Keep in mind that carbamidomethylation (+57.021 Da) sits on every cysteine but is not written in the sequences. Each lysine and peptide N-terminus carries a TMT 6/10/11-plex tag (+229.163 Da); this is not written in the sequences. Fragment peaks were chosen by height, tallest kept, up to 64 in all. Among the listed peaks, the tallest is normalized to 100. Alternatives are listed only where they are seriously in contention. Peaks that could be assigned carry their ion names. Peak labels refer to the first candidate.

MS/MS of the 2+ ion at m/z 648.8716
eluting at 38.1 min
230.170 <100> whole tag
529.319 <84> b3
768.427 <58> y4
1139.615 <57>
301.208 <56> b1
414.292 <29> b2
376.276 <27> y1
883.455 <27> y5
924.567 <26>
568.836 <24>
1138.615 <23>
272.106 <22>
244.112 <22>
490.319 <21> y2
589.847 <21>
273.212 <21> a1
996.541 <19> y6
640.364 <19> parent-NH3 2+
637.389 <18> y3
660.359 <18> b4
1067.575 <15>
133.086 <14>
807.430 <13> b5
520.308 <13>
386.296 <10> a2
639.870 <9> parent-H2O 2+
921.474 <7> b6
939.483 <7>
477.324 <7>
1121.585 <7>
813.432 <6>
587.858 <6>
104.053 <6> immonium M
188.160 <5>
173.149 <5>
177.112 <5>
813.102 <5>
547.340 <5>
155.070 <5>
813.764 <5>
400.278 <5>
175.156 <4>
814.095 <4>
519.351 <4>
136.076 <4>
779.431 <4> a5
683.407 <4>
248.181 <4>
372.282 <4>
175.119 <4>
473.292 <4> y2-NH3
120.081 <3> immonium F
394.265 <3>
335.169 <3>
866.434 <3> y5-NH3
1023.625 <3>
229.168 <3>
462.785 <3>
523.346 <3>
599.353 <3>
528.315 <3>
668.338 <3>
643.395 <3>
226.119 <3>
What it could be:
- AIDMFNK: secure
Chemical formula: C53[13C]8H99N11[15N]2O15S
Theoretical neutral mass: 1295.7313 Da
Mass error: -2.1 ppm
Precursor neutral mass: 1295.729 Da
Residues the ladder does not order: none

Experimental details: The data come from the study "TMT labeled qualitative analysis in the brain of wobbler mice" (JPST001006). Sample origin: Mus musculus. Enzymatic digestion was performed using trypsin. Source instrument: Q Exactive.